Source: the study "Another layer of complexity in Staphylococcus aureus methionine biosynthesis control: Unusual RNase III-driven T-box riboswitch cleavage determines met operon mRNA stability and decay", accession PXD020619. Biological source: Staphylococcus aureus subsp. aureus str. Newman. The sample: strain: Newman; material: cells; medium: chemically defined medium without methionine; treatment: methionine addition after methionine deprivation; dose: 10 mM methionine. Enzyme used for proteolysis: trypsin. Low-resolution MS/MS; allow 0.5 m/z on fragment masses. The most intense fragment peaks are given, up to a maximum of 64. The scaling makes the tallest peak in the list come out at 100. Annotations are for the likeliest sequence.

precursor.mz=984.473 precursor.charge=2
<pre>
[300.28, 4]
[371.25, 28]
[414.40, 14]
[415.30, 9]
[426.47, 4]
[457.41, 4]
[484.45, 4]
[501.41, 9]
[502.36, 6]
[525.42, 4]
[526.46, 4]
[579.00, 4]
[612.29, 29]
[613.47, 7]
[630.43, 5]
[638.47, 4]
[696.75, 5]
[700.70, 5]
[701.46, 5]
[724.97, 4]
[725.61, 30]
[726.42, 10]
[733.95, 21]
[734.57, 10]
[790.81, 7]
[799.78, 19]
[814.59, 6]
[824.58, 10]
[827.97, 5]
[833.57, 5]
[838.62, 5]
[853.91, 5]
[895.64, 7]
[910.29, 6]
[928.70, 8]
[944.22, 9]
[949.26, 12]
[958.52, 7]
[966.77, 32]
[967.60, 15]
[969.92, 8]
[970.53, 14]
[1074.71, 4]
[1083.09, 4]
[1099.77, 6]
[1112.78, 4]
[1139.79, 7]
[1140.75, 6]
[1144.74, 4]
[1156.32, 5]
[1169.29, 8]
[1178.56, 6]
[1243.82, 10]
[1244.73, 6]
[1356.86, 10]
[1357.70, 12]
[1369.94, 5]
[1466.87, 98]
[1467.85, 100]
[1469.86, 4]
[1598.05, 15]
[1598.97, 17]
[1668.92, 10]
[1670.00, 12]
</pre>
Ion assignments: b2 (300.28), b3 (371.25), b4-H2O (484.45), y4 (525.42), y5 (612.29), y5+i (613.47), b6 (700.70), y6 (725.61), y6+i (726.42), y13^2 (733.95), y14^2 (799.78), y7 (824.58), y8 (895.64), y10 (1139.79), y10+i (1140.75), b10 (1144.74), b11 (1243.82), b11+i (1244.73), b12 (1356.86), y12 (1369.94), y13 (1466.87), y13+i (1467.85), y14 (1598.05), y14+i (1598.97), y15 (1668.92), y15+i (1670.00)
Best match: LWAMPTEDEAVISTYNK
Reliability: 99%
Mods: none | Molecular formula: C88H134N20O29S | Share of listed intensity explained: 63% | From protein: Protein/nucleic acid deglycase HchA (hchA, A6QEK3) | Residues: 110-126 | Cleavage: one end was not made by the enzyme | Order not fixed by the main ion series: L1-W2, D8-E9, T14-K17